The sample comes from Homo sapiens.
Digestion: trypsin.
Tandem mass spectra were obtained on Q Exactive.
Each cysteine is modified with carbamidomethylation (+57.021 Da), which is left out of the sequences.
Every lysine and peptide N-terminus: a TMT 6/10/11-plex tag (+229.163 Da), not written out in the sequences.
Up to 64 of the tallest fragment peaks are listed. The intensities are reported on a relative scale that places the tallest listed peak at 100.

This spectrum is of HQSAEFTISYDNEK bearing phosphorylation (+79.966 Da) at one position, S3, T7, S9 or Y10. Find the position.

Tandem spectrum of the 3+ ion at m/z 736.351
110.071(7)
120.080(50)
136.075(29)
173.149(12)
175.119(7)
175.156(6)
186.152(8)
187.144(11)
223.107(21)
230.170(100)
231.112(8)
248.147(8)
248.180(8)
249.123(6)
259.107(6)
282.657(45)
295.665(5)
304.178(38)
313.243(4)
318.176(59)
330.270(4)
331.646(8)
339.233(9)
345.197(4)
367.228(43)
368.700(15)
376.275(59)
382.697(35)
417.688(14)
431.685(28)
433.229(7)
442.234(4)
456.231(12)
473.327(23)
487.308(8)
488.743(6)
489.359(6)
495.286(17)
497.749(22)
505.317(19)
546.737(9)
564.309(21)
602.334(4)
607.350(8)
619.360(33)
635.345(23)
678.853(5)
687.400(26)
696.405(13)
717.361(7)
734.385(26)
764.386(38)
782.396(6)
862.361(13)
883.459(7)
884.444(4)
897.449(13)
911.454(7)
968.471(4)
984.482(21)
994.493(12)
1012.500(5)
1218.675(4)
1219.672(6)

So it is S3: HQS(ph)AEFTISYDNEK. b3++ at 331.646, b5++ at 431.685 and b5 at 862.361 can be explained by S3 but not by T7. The fragment evidence, b5++ at 431.685, b5 at 862.361 and y6 at 984.482, agrees with S3 but not with S9. There is a fit between b5++ at 431.685, y5 at 897.449 and y6 at 984.482 and S3, and none between b5++ at 431.685, y5 at 897.449 and y6 at 984.482 and Y10.

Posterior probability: 99%
Peaks accounted for:
376.275: y1
505.317: y2
619.360: y3
734.385: y4
897.449: y5
984.482: y6
367.228: b1
495.286: b2
248.147: b2++
331.646: b3++
862.361: b5
431.685: b5++
487.308: y2-H2O
602.334: y3-NH3
717.361: y4-NH3
564.309: b3-H3PO4
282.657: b3-H3PO4++
635.345: b4-H3PO4
318.176: b4-H3PO4++
764.386: b5-H3PO4
382.697: b5-H3PO4++
911.454: b6-H3PO4
456.231: b6-H3PO4++
1012.500: b7-H3PO4
546.737: b7-H2O++
339.233: a1
231.112: int(FT-H2O)
249.123: int(FT)
110.071: imm. H
120.080: imm. F
136.075: imm. Y
230.170: whole tag